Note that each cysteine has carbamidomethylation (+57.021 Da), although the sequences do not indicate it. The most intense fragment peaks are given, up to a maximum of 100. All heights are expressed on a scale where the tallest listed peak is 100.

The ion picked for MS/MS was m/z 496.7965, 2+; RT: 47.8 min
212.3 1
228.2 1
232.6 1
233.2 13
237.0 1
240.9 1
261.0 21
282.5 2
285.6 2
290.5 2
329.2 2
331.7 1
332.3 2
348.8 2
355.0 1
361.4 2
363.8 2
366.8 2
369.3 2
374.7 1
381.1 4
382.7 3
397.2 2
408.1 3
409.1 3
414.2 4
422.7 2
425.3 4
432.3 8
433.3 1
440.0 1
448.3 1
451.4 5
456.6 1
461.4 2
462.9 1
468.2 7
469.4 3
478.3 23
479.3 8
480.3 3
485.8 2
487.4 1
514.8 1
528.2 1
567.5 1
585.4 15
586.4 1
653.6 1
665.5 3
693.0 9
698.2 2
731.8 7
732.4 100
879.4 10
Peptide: IFFPLLDK [0.95]
PTMs: none | Calculated monoisotopic mass: 991.5743 Da | Precursor error: +4.2 ppm | Bonds covered: 3 of 7 | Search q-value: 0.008 | Observed mass: 991.578 Da | Residues the ladder does not order: P4-K8
Peak annotations:
585.4: y5
732.4: y6
879.4: y7
261.0: b2
408.1: b3
233.2: a2
586.4: y5 iso1

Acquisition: The study's record names Acetobacterium wieringae and Anaerotignum neopropionicum DSM 3847. The study asks how a synthetic co-culture of the carboxydotrophic acetogen Acetobacterium wieringae strain JM and the propionigenic Anaerotignum neopropionicum converts carbon monoxide into propionate. Co-cultures grown on CO with acetate were sampled for proteomics at the acetogenic phase (day 4) and at later propionigenic phases (days 11 and 15); gel lanes were cut into slices and measured separately. Experimental condition: strain: Acetobacterium wieringae strain JM + Anaerotignum neopropionicum DSM 3847; material: cell pellet; treatment: carbon monoxide with 20 mM acetate; medium: basal medium with 1 mM formate, 0.1 g/L yeast extract, 20 mM acetate, CO/N2/CO2 (50:30:20) headspace; time: day 15; extract: SDS lysate, in-gel trypsin digest; fraction: gel slice 1. The protein sample was treated with trypsin for digestion. Data were collected with CID fragmentation on LTQ Orbitrap. The fragment scans are low resolution (about ±0.5 m/z).